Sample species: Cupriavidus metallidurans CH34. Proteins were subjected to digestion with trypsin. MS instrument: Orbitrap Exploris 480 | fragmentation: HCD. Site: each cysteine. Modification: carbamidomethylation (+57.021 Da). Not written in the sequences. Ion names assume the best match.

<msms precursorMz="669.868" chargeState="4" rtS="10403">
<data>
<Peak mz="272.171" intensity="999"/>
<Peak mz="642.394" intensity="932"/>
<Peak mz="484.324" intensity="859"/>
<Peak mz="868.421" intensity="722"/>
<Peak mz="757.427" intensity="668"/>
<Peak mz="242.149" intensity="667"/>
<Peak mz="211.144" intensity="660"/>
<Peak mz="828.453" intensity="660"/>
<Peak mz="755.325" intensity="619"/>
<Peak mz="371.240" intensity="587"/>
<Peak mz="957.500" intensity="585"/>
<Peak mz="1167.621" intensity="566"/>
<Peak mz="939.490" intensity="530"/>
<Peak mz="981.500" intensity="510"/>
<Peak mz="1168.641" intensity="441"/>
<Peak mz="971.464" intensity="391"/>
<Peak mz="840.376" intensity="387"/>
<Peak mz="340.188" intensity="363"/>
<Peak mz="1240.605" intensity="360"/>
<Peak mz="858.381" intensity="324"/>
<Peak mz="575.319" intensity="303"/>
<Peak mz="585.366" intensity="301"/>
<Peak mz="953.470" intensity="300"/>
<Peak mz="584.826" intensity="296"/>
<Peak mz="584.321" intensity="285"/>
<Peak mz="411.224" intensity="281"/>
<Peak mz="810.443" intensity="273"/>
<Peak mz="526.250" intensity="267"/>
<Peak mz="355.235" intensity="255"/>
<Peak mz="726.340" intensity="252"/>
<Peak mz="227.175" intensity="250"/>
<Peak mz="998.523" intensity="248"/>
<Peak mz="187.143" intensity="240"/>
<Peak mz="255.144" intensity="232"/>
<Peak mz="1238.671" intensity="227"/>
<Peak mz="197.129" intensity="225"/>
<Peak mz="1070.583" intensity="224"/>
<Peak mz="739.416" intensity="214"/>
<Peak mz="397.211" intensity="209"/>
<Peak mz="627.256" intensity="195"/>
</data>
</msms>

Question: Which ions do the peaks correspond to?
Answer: [(197.129, "internal-VP"), (211.144, "internal-PL"), (227.175, "internal-IL"), (242.149, "internal-LQ"), (255.144, "y(2)-NH3"), (272.171, "y(2)"), (340.188, "internal-PLE"), (355.235, "internal-ILQ"), (371.240, "y(3)"), (397.211, "b(4)-H2O"), (411.224, "internal-APLE"), (484.324, "y(4)"), (526.250, "internal-PLEAD"), (575.319, "y(11)-H2O²⁺"), (584.321, "y(11)²⁺"), (584.826, "y(11)²⁺ M+1"), (585.366, "y(5)"), (627.256, "b(6)-H2O"), (642.394, "y(6)"), (739.416, "y(7)-H2O"), (757.427, "y(7)"), (810.443, "y(8)-H2O"), (828.453, "y(8)"), (840.376, "b(9)-H2O"), (858.381, "b(9)"), (939.490, "y(9)-H2O"), (957.500, "y(9)"), (971.464, "b(10)"), (1070.583, "y(10)"), (1238.671, "y(12)")]

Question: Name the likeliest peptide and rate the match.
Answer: EATLDDVGGILQLIAPLEADGTLVPR
Est. probability: 99%

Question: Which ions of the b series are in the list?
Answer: b9 and b10.

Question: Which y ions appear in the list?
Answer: y2, y3, y4, y5, y6, y7, y8, y9, y10, y11 and y12.

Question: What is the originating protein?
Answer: Amino-acid acetyltransferase (argAB, Q1LLM7), residues 336 to 361.

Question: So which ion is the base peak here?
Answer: m/z 272.171 represents y(2), namely the last 2 residues (PR), charge 1+.